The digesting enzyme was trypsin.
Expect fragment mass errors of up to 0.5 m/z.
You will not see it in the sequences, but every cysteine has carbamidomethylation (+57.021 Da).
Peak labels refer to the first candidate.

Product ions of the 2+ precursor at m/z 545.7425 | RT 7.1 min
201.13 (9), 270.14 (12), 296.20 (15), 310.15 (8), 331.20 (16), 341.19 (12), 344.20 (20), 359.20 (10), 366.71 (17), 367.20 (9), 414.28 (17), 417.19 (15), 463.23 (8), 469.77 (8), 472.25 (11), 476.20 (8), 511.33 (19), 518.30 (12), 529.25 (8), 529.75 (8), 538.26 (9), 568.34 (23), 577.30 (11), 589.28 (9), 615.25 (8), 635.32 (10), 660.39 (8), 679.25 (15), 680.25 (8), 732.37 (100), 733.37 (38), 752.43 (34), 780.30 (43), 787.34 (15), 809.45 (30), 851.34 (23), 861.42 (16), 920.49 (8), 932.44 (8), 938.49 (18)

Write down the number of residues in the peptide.
Number of residues: 10.

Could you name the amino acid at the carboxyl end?
H = histidine.

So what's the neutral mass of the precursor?
That works out to 1089.470 Da: (m/z − 1.00728) × 2.

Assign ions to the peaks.
y3 at 344.20 | y4 at 472.25 | y5 at 635.32 | y6 at 732.37 | y6²⁺ at 366.71 | y7 at 861.42 | y8 at 932.44 | b4 at 359.20 | b4-H2O at 341.19 | a4 at 331.20 | y6 13C at 733.37

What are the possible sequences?
ASAEPYQTSH
Est. probability: 0.99
Not ruled out: none in contention

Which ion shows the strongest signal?
It is y6 at m/z 732.37: the last 6 residues (PYQTSH), charge 1+.

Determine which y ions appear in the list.
y3, y4, y5, y6, y7 and y8.